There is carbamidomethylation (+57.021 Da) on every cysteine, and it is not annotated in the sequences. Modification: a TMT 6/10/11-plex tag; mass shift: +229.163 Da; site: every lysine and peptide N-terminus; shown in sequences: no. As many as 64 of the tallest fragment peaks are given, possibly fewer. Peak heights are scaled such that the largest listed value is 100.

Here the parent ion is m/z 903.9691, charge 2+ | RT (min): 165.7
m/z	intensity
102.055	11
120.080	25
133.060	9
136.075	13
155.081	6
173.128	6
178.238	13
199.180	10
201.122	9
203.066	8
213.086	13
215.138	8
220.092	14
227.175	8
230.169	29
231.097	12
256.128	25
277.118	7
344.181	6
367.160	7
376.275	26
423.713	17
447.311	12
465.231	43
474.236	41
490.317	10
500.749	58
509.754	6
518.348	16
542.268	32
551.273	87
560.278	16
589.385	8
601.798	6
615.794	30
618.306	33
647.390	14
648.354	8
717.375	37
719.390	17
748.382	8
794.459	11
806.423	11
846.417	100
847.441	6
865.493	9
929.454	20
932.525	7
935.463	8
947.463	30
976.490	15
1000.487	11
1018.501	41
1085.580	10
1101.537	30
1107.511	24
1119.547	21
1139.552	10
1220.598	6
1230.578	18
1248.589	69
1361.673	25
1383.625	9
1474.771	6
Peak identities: y1 at 133.060, y2 at 220.092, b3 at 618.306, b4 at 717.375, b5 at 846.417, b6 at 947.463, b7 at 1018.501, b8 at 1119.547, b9 at 1248.589, b10 at 1361.673, y2-NH3 at 203.066, b6-H2O at 929.454, b7-H2O at 1000.487, b8-H2O at 1101.537, b9-H2O at 1230.578, a9 at 1220.598, internal-TEL at 344.181, E immonium at 102.055, intact tag at 230.169
Shortlist:
1. SWDVETATELLLSN (high, 99%)
Elemental formula: C77[13C]4H128N17[15N]O28
Calculated mass: 1805.9250 Da
Error: -0.7 ppm
Intensity explained: 41%
Backbone bonds with an ion: 10 of 13
Source protein: E2 ubiquitin-conjugating enzyme (UBE2K, A0ABI7YDN9)

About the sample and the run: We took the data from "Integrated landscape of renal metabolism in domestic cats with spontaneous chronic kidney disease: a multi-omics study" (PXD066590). Derived from Felis catus. Experimental condition: material: kidney cortex. Protease for the digest: trypsin. The instrument in this experiment was Orbitrap Fusion Lumos.